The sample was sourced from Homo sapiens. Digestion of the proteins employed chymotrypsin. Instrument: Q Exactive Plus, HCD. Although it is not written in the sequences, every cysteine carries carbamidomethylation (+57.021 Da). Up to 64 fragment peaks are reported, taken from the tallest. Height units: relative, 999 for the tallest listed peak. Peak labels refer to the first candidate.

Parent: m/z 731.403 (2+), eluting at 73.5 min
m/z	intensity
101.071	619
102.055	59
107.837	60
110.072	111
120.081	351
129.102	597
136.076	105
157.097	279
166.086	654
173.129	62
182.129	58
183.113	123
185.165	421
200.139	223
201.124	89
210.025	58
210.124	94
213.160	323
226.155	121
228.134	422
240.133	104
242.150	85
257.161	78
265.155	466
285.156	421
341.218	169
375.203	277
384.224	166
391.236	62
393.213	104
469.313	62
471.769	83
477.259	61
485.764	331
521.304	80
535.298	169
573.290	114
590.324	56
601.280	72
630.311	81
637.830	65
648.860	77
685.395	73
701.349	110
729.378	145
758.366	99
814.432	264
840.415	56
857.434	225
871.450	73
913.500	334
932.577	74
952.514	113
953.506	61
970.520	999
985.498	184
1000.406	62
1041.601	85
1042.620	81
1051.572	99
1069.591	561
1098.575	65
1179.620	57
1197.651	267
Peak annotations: y_1 +F (166.086); y_2 +V (265.155); y_3 +Q (393.213); b_2 +VL (213.160); b_3 +Q (341.218); b_4 +K (469.313); b_6 +SE (685.395); b_7 +E (814.432); b_8 +V (913.500); b_9 +G (970.520); b_9(2+) (485.764); b_10 +V (1069.591); b_10(2+) (535.298); b_11 +Q (1197.651); b_12(2+) +V (648.860); y_3-18 (375.203); b_9-18 (952.514); b_10-18 (1051.572); b_11-18(2+) (590.324); a_2 (185.165); a_10 (1041.601); VG-28 internal (129.102); VG internal (157.097); VQ-28 internal (200.139); VQ internal (228.134); LQ internal (242.150); QK internal (257.161); GVQ internal (285.156); VGVQ internal (384.224); immonium Q (101.071); immonium E (102.055); immonium F (120.081)
Candidate: VLQKSEEVGVQVF
Conf.: 99%
Modified residues: none
Formula: C66H108N16O21
Backbone bonds with an ion: 10 of 12
Source protein: Transforming growth factor-beta receptor-associated protein 1 (TGFBRAP1, Q8WUH2)
Observed mass: 1460.791 Da
Order not fixed by the main ion series: V1-L2, S5-E6